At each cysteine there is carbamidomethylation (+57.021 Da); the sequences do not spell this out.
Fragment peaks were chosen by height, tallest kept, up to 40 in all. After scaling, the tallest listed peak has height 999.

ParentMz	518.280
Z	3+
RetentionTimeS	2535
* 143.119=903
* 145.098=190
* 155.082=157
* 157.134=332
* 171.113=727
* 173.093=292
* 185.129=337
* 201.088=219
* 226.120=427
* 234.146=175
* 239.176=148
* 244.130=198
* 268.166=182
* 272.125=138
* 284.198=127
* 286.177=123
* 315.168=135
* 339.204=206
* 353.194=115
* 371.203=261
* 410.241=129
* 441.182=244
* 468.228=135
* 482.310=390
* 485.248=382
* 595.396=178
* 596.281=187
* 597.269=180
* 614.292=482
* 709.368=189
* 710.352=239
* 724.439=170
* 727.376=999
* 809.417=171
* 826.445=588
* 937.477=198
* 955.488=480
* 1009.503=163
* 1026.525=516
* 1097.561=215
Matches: {"VALATAAQ(+0.98)VLENHSK": "strong"}
Mods: deamidation on Q8 | Chemical formula: C67H113N19O23 | Calculated mass: 1551.8257 Da | Matched intensity: 86% | Cleavages seen: 11 of 14 | Protein match: TBC1 domain family member 22B (TBC1D22B, Q9NU19) | Stretches of unproven order: V1-A2, A4-T5, S14-K15
Marked peaks:
143.119 a2
145.098 internal AT-CO
155.082 internal AT-H2O
157.134 internal AL-CO
171.113 b2
173.093 internal AT
185.129 internal AL
201.088 internal AQ(+0.98)
226.120 internal ATA-H2O
234.146 y2
244.130 internal ATA
268.166 internal LAT-H2O
272.125 internal AAQ(+0.98)
284.198 b3
286.177 internal LAT
315.168 internal ATAA
353.194 y3-H2O
371.203 y3
485.248 y4
596.281 y5-H2O
597.269 y5-NH3
614.292 y5
709.368 y6-H2O
710.352 y6-NH3
727.376 y6
809.417 y7-NH3
826.445 y7
937.477 y8-H2O
955.488 y8
1009.503 y9-NH3
1026.525 y9
1097.561 y10

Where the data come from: The sample was sourced from Homo sapiens. Protease: trypsin. Fragmentation by HCD.